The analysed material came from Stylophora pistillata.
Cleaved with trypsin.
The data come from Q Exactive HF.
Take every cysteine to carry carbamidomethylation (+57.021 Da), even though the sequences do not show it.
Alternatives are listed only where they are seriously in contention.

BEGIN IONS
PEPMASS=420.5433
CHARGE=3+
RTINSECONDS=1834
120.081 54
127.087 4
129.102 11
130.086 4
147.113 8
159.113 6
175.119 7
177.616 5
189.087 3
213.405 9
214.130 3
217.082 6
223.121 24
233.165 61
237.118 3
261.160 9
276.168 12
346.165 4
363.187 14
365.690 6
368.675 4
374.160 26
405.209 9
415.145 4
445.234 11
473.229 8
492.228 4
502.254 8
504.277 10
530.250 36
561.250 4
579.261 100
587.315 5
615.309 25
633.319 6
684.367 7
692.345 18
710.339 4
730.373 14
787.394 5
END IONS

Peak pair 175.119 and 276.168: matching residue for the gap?
The observed gap, 101.049, agrees with the residue mass of threonine (T), 101.048.

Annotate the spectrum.
175.119 y1, 276.168 y2, 405.209 y3, 504.277 y4, 633.319 y5, 730.373 y6, 365.690 y6(2+), 787.394 y7, 214.130 b2, 374.160 b3, 473.229 b4, 237.118 b4(2+), 530.250 b5, 615.309 y5-H2O, 346.165 a3, 445.234 a4, 502.254 a5

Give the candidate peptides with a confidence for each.
RGCVGPT[+27.9949]VETR (90%)